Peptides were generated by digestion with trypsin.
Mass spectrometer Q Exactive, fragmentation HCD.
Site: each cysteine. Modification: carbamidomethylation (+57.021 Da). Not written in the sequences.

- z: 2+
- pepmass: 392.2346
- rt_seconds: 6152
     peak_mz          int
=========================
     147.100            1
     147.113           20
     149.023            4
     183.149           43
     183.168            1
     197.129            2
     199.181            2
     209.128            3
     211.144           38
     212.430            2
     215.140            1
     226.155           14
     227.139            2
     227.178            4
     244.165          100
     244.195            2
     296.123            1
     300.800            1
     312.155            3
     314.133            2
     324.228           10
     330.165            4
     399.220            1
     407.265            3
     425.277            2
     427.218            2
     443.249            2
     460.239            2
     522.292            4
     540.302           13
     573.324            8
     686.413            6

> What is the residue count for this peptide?
It contains 7 residues.

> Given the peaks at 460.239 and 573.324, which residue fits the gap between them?
Gap: 113.085 | Match: leucine or isoleucine (L/I) | Residue mass: 113.084

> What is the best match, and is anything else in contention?
PLLTDPK (confidence 0.99)

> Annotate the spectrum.
147.11 → y(1)
183.15 → a(2)
197.13 → internal LT-H2O
211.14 → b(2)
215.14 → internal LT
226.16 → y(2)-H2O
227.14 → y(2)-NH3
244.17 → y(2)
296.12 → internal TDP-H2O
312.16 → internal LTD-H2O
314.13 → internal TDP
324.23 → b(3)
330.17 → internal LTD
407.27 → b(4)-H2O
425.28 → b(4)
427.22 → internal LTDP
443.25 → internal LLTD
460.24 → y(4)
522.29 → b(5)-H2O
540.30 → b(5)
573.32 → y(5)
686.41 → y(6)

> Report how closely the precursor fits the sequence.
theoretical_mz=392.2342; error=+1.1 ppm.

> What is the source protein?
Epoxide hydrolase 1 (Ephx1, P07687), residues 162 to 168.

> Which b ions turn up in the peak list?
b2, b3, b4 and b5.